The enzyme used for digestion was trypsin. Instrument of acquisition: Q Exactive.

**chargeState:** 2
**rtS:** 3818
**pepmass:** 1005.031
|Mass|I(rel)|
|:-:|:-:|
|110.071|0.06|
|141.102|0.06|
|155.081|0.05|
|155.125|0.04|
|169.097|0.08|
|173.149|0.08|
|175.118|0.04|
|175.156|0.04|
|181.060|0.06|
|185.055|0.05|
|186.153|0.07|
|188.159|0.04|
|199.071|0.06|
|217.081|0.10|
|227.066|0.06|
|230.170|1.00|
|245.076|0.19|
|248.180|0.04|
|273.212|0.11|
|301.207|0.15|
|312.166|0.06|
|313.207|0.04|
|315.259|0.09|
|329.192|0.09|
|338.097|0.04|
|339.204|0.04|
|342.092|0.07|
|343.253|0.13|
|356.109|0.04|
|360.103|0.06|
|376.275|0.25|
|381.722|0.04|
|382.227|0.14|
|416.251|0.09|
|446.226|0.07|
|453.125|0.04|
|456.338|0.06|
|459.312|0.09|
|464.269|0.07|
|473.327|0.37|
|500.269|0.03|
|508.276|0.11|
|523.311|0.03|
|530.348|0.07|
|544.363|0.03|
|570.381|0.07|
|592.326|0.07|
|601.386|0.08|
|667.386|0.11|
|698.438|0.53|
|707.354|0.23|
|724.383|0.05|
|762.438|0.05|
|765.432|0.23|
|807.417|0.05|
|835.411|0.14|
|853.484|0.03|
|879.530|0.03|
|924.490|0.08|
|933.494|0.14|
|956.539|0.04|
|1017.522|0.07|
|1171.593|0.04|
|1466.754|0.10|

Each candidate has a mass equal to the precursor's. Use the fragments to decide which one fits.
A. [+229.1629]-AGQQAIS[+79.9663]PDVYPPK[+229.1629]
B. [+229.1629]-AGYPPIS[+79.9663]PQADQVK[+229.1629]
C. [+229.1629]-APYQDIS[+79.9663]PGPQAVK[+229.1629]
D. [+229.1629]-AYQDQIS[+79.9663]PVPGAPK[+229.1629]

D
Compare the matched b and y ions: 4 for A, 2 for B, 2 for C and 10 for D.

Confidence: almost certain, 99%
Peak assignments: 230.170 tag ion, 698.438 y5, 473.327 y2, 376.275 y1, 707.354 b4, 301.207 b1, 835.411 b5, 273.212 a1, 601.386 y4, 464.269 b2, 592.326 b3, 1017.522 b7-H3PO4, 807.417 a5, 544.363 y3